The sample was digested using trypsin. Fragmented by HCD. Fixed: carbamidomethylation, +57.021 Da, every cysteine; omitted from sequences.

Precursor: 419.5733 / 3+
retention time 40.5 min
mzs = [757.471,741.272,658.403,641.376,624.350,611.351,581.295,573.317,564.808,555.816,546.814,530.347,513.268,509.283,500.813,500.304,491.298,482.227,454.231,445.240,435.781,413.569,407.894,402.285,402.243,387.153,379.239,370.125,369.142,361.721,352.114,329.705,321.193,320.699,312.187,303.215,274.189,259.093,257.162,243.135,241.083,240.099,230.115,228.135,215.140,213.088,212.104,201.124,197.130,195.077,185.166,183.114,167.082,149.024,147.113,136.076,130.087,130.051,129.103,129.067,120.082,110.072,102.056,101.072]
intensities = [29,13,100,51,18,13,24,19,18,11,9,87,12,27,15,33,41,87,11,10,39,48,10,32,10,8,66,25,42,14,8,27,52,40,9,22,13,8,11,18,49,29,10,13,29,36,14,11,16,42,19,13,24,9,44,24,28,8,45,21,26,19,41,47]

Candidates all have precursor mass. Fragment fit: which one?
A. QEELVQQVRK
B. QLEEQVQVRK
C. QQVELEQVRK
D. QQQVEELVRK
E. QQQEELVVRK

Choice A, QEELVQQVRK.

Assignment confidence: confident, 99%
Matched peaks:
* 101.072 = a1
* 102.056 = imm(E)
* 129.103 = y1-H2O
* 130.087 = y1-NH3
* 147.113 = y1
* 215.140 = int(EL-CO)
* 228.135 = int(VQ)
* 230.115 = a2
* 240.099 = b2-H2O
* 241.083 = b2-NH3
* 243.135 = int(EL)
* 257.162 = y4-NH3++
* 259.093 = int(EE)
* 303.215 = y2
* 321.193 = y5-NH3++
* 329.705 = y5++
* 369.142 = b3-H2O
* 370.125 = b3-NH3
* 379.239 = y6++
* 387.153 = b3
* 402.285 = y3
* 413.569 = prec-H2O+++
* 435.781 = y7++
* 482.227 = b4-H2O
* 491.298 = y8-H2O++
* 500.304 = y8++
* 530.347 = y4
* 555.816 = y9-H2O++
* 581.295 = b5-H2O
* 641.376 = y5-NH3
* 658.403 = y5
* 757.471 = y6